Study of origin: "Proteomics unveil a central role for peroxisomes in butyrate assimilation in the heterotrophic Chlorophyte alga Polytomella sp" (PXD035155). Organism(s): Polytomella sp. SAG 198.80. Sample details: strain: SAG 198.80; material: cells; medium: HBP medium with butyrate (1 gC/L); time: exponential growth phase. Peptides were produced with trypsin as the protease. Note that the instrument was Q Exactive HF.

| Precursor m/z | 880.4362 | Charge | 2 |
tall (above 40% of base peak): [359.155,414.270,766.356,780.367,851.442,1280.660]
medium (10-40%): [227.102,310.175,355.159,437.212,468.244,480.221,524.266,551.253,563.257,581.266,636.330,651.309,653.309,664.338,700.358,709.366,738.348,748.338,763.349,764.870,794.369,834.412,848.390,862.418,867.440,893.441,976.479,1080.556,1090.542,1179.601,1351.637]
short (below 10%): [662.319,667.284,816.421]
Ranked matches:
  DVQHTVNVTLEDVYK: 0.90
PTMs: none; Molecular formula: C77H122N20O27; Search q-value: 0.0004; From protein: Uncharacterized protein (PPAR00522_LOCUS21770, A0A7S0VLS2); Location: 138-152; Neutral mass: 1758.858 Da; Residues the ladder does not order: D1-Q3, T9-L10, Y14-K15
Annotation: y2 (310.175); y4 (524.266); y5 (653.309); y7 (867.440); y9 (1080.556); y10 (1179.601); y11 (1280.660); y12²⁺ (709.366); b4 (480.221); b5 (581.266); b7 (794.369); b8 (893.441); b12 (1351.637); y12-H2O²⁺ (700.358); y13-NH3²⁺ (764.870); b5-H2O (563.257); b6-H2O (662.319); b9-H2O (976.479); b10-NH3 (1090.542)